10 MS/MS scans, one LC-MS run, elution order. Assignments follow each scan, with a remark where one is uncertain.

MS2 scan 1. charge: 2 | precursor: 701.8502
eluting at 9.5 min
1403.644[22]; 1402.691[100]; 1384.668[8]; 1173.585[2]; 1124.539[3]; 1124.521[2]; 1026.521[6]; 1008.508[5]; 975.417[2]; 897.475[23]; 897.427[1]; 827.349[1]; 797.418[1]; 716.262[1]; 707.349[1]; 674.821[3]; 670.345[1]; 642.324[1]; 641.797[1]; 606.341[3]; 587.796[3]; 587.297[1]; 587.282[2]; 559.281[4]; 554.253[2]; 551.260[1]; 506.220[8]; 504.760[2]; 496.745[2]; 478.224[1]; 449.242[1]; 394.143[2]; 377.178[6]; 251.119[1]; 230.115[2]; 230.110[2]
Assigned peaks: y6 at 606.341, y9 at 897.475, y9^2+ at 449.242, y10 at 1026.521, y11 at 1173.585, y11^2+ at 587.297, b2 at 230.115, b3 at 377.178, b4 at 506.220, b9^2+ at 478.224, y10-H2O at 1008.508, y10-H2O^2+ at 504.760, y12-H2O^2+ at 642.324, parent at 1402.691
Top candidate: TQFEPGHTGTISK (confidence 90%)

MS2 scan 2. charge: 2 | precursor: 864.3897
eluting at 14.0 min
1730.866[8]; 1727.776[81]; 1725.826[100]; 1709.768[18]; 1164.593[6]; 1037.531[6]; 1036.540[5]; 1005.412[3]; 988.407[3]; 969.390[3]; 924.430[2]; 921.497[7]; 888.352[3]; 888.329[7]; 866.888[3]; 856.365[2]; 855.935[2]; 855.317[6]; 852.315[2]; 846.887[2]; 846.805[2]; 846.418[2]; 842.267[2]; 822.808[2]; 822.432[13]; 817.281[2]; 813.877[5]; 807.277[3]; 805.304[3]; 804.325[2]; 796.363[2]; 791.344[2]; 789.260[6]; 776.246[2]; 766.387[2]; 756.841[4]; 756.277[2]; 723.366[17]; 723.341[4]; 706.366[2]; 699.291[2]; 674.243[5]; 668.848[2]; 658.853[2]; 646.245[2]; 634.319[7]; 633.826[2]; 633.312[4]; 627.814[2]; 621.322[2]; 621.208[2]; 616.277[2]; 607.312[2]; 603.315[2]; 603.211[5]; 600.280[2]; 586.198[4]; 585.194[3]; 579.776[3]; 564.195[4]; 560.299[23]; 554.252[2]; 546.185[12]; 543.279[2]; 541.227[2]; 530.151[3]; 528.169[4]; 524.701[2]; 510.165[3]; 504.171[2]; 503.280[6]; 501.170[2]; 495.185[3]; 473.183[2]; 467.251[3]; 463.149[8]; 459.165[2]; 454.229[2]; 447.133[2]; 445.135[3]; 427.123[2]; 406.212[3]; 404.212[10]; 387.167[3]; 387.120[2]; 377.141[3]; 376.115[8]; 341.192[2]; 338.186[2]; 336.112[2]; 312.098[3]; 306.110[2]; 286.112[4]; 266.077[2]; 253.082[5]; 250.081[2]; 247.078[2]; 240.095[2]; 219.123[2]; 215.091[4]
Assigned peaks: y3 at 404.212, y4 at 503.280, y5 at 560.299, y6 at 723.366, y7 at 822.432, y8 at 921.497, y9 at 1036.540, y11 at 1164.593, y12^2+ at 633.312, b3 at 376.115, b4 at 463.149, b5 at 564.195, b6 at 621.208, b8 at 807.277, b10 at 1005.412, y5-NH3 at 543.279, y15-NH3^2+ at 791.344, b4-H2O at 445.135, b5-H2O at 546.185, b6-H2O at 603.211, b7-H2O at 674.243, b8-H2O at 789.260, b9-H2O at 888.329, parent at 1727.776
Top candidate: EMDSTGADVVYGVQEK (confidence 99%)

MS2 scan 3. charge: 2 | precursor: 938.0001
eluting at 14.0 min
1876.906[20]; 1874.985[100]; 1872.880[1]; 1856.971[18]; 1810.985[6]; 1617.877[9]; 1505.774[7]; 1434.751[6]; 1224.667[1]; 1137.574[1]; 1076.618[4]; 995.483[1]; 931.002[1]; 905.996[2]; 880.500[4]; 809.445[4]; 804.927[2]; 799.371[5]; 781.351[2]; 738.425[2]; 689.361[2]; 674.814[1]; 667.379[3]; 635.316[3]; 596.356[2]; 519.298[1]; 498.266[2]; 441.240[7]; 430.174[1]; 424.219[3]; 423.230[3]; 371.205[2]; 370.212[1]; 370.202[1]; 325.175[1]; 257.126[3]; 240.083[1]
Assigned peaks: y6 at 596.356, y7 at 667.379, y8 at 738.425, y10 at 880.500, y12 at 1076.618, y15^2+ at 689.361, y16 at 1434.751, y17 at 1505.774, b2 at 257.126, b3 at 370.212, b4 at 441.240, b5 at 498.266, b8 at 799.371, b10 at 995.483, b12 at 1137.574, b4-H2O at 423.230, b4-NH3 at 424.219, b7-NH3 at 635.316, b8-H2O at 781.351, parent-CH4SO^2+ at 905.996, parent at 1874.985
Top candidate: QQLAGPGM(ox)PVAAAAGPAPVR (confidence 90%)

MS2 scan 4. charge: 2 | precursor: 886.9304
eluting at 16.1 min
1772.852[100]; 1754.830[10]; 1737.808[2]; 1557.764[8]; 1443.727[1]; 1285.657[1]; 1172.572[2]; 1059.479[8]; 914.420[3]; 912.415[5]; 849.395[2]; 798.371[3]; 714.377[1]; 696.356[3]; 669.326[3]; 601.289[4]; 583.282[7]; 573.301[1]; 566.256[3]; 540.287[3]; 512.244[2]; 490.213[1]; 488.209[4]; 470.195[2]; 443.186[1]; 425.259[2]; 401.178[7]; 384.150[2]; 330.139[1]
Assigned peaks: y3 at 425.259, y4 at 540.287, y5 at 669.326, y6 at 798.371, y7 at 912.415, y8 at 1059.479, y9 at 1172.572, y10 at 1285.657, y12 at 1443.727, y13 at 1557.764, b3 at 330.139, b4 at 401.178, b5 at 488.209, b6 at 601.289, b7 at 714.377, b4-NH3 at 384.150, b5-H2O at 470.195, b6-H2O at 583.282, b7-H2O at 696.356, a6 at 573.301, parent at 1772.852
Top candidate: SQNASILFNEEDHLR (confidence 99%)

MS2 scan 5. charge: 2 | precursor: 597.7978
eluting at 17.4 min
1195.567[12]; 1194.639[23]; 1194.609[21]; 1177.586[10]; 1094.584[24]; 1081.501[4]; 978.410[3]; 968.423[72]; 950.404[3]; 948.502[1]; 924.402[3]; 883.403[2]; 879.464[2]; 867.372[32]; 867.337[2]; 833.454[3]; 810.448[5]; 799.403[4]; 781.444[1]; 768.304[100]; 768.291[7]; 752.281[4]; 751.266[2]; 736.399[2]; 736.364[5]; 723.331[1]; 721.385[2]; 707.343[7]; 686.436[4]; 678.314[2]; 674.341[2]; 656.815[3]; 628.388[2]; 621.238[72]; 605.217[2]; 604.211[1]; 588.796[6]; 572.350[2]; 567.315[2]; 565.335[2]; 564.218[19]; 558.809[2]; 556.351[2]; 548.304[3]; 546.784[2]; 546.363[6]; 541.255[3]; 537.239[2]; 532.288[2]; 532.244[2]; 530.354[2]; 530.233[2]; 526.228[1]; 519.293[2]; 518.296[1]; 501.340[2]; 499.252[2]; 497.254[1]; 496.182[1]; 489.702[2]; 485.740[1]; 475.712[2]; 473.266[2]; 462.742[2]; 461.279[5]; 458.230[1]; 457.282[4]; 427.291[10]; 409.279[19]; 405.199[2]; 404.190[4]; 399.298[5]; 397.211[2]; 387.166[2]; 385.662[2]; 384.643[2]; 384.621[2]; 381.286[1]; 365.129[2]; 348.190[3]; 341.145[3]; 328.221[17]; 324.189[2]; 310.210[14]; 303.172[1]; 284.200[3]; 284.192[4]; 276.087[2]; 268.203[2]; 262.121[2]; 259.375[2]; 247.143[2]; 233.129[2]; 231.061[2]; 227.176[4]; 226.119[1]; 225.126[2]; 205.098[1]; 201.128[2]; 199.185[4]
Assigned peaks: y4 at 404.190, y5 at 564.218, y6 at 621.238, y7 at 768.304, y8 at 867.372, y9 at 968.423, y10 at 1081.501, y10^2+ at 541.255, b2 at 227.176, b3 at 328.221, b4 at 427.291, y4-NH3 at 387.166, y6-NH3 at 604.211, y9-H2O at 950.404, y9-H2O^2+ at 475.712, y10-H2O^2+ at 532.244, b3-H2O at 310.210, b4-H2O at 409.279, b5-H2O at 556.351, parent-H2O^2+ at 588.796, internal FG at 205.098, internal VF at 247.143, internal TVF at 348.190, internal FGC(cam) at 365.129
Top candidate: LITVFGC(cam)GGDR (confidence 99%)

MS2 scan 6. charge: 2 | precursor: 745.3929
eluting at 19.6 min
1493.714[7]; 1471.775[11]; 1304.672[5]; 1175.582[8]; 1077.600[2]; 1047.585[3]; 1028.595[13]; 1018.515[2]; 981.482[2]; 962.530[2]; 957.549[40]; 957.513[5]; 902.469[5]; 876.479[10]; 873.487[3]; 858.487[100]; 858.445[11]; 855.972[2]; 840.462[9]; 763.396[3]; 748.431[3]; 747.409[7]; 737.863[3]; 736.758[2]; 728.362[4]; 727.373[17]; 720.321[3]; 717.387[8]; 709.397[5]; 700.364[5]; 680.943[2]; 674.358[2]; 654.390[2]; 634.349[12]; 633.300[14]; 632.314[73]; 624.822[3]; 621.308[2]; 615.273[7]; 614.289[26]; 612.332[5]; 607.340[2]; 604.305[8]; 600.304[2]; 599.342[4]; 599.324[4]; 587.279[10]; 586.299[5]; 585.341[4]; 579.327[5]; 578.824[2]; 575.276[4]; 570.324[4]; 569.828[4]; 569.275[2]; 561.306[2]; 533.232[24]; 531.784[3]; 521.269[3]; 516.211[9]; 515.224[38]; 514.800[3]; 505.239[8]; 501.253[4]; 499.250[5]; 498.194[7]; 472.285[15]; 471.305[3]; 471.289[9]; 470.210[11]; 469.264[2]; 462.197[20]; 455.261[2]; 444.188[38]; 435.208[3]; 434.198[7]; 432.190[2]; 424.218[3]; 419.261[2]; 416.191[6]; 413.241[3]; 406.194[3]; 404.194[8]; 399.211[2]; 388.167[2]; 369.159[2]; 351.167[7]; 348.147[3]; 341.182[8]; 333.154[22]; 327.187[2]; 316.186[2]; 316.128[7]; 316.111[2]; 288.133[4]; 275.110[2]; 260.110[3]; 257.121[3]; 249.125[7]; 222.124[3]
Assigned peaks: y4 at 472.285, y8 at 957.549, y9 at 1028.595, y9^2+ at 514.800, y10^2+ at 578.824, y11^2+ at 607.340, b4 at 462.197, b5 at 533.232, b6 at 632.314, b8 at 858.487, b9 at 1018.515, y4-NH3 at 455.261, y10-H2O^2+ at 569.828, y10-NH3^2+ at 570.324, b3-H2O at 316.128, b4-H2O at 444.188, b5-H2O at 515.224, b5-NH3 at 516.211, b6-H2O at 614.289, b6-NH3 at 615.273, b7-H2O at 727.373, b7-NH3 at 728.362, b8-H2O at 840.462, a2 at 249.125, a5 at 505.239, a6 at 604.305, internal FGQ at 333.154, internal FGQA at 404.194
Top candidate: EFGQAVIIC(cam)PSLR (confidence 99%)
Looks chimeric with: ALGAEGIIEYPLNK, 2+, precursor 744.41. Ions: y4 at 471.289, b6 at 499.250, b7 at 612.332, y6 at 763.396, y7 at 876.479

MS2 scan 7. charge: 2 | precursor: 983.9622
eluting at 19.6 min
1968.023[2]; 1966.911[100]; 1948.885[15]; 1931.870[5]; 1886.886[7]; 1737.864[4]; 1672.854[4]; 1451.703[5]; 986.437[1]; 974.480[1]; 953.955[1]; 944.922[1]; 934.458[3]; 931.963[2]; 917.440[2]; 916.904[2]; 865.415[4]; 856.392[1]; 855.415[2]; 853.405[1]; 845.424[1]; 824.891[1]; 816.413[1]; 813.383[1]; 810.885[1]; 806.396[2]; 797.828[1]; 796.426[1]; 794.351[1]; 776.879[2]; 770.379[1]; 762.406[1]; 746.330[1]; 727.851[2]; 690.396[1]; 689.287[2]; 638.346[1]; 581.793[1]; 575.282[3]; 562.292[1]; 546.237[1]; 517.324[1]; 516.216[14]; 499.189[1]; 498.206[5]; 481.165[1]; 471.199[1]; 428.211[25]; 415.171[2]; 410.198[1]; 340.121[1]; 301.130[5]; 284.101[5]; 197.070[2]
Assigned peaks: y7 at 762.406, y9 at 934.458, y13 at 1451.703, y14^2+ at 776.879, b2 at 301.130, b3 at 415.171, b4 at 516.216, y9-NH3 at 917.440, y15-H2O^2+ at 824.891, b2-NH3 at 284.101, b4-H2O at 498.206, b4-NH3 at 499.189, b7-H2O at 855.415, b7-NH3 at 856.392, parent at 1966.911
Top candidate: WNNTPFIC(cam)GDMNTAVVK (confidence 90%)

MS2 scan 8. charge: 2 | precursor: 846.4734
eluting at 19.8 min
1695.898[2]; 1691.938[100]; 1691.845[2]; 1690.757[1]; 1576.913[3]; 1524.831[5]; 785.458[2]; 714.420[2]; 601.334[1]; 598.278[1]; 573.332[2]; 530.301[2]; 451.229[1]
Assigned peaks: y5 at 573.332, y14 at 1576.913, parent at 1691.938
Top candidate: DALPLRPLQDGDLIR (confidence 60%)

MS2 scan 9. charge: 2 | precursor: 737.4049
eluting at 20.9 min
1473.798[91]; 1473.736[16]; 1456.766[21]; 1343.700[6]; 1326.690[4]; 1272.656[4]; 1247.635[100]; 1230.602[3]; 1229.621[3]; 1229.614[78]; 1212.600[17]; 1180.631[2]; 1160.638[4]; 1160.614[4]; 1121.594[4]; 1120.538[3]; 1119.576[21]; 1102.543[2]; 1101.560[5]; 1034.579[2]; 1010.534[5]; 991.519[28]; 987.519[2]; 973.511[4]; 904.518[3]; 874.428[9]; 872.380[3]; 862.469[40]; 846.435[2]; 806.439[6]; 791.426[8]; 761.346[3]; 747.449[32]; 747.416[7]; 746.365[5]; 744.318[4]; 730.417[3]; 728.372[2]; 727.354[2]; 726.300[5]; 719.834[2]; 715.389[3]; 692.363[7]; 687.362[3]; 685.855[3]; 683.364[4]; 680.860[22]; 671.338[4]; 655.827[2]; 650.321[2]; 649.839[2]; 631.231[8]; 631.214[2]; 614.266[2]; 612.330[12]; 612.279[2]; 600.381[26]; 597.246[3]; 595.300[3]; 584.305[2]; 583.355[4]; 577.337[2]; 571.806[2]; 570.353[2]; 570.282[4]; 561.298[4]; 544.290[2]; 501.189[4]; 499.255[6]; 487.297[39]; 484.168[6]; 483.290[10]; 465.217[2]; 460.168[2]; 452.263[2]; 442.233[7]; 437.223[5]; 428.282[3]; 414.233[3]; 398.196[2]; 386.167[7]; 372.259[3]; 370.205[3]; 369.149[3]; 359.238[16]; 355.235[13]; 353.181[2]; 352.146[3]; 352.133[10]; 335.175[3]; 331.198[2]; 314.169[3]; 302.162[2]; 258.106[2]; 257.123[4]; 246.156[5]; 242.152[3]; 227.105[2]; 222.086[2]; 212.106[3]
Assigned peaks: y2 at 246.156, y3 at 359.238, y4 at 487.297, y5 at 600.381, y6 at 747.449, y7 at 862.469, y8 at 991.519, y9 at 1119.576, y10 at 1247.635, y11^2+ at 680.860, b3 at 355.235, b4 at 483.290, b5 at 612.330, b6 at 727.354, b7 at 874.428, b8 at 987.519, y5-NH3 at 583.355, y6-NH3 at 730.417, y8-H2O at 973.511, y9-H2O at 1101.560, y9-NH3 at 1102.543, y10-H2O at 1229.621, y10-NH3 at 1230.602, y11-NH3 at 1343.700, b5-NH3 at 595.300, a7 at 846.435, parent at 1473.798, internal LQ at 242.152, internal QQ at 257.123, internal QE at 258.106, internal LQQ at 370.205, internal QQE at 386.167, internal QQED at 501.189
Top candidate: LLQQEDFLQLAR (confidence 99%)
Looks chimeric with: YMGIFGGSAYPIAK, 2+, precursor 737.87. Ions: b3 at 352.133, y4 at 428.282, b4 at 465.217, b5 at 612.279, y8 at 806.439, y10 at 1010.534, y12 at 1180.631

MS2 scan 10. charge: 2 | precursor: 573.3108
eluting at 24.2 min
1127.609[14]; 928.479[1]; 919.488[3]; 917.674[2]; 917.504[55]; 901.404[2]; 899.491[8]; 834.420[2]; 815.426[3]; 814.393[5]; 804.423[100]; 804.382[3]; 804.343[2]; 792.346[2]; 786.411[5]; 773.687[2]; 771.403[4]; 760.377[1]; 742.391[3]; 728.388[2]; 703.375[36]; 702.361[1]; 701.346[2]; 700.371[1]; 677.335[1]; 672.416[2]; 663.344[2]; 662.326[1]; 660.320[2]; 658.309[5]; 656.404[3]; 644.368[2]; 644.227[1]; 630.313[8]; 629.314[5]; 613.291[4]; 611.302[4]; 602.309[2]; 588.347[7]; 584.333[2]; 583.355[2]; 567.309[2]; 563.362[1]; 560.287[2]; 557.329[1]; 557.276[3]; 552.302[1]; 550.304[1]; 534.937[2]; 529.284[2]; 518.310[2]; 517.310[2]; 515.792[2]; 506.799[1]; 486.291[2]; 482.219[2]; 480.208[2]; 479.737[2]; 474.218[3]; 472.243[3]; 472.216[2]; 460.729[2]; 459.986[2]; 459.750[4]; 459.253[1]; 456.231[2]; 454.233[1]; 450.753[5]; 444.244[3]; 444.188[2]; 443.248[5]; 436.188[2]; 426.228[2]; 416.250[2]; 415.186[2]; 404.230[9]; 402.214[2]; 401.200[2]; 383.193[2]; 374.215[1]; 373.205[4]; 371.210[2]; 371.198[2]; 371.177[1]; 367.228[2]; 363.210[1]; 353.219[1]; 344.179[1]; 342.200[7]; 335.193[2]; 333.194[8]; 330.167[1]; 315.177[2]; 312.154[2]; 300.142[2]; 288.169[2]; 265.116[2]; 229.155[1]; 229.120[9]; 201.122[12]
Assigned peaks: y2 at 333.194, y3 at 404.230, y4 at 517.310, y5 at 588.347, y6 at 703.375, y7 at 804.423, y8 at 917.504, y8^2+ at 459.253, y9^2+ at 515.792, b2 at 229.120, b3 at 342.200, b4 at 443.248, b6 at 629.314, b7 at 742.391, y2-H2O at 315.177, y7-H2O at 786.411, y8-H2O at 899.491, y9-H2O^2+ at 506.799, b6-H2O at 611.302, a2 at 201.122, internal LTD-H2O at 312.154, internal LTD at 330.167, internal LTDA at 401.200
Top candidate: DLLTDALAWK (confidence 99%)

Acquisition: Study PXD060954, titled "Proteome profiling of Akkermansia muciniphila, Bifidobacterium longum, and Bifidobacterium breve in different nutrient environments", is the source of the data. This sample is of Akkermansia muciniphila ATCC BAA-835 origin. Conditions of this sample: strain: ATCC BAA-835; treatment: monoculture; medium: BHI base medium; material: cell pellet; time: 24 h. Proteolytic enzyme: trypsin. MS/MS acquired on timsTOF Pro.